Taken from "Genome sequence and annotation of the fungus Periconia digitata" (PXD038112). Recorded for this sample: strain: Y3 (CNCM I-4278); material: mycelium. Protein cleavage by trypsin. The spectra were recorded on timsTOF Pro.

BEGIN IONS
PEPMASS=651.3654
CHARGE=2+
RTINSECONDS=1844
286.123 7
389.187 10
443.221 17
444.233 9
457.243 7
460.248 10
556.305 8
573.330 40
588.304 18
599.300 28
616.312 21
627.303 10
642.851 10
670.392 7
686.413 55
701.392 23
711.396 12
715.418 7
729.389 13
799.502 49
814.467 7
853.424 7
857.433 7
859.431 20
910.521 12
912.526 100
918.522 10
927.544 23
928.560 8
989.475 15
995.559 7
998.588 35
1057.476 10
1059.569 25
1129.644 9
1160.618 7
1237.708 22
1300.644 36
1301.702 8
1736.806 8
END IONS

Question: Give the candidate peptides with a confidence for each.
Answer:
* ATMAQLLLQQGK (confident)

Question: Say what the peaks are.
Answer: 286.123: b3-H2O; 443.221: y4-NH3; 460.248: y4; 556.305: y5-NH3; 573.330: y5; 616.312: b6; 642.851: prec-NH3++; 686.413: y6; 701.392: a7; 729.389: b7; 799.502: y7; 910.521: y8-NH3; 927.544: y8; 998.588: y9; 1129.644: y10

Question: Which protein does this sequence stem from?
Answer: Uncharacterized protein (PDIGIT_LOCUS7225, A0A9W4UDG2), residues 557 to 568.

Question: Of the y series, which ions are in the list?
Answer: y4, y5, y6, y7, y8, y9 and y10.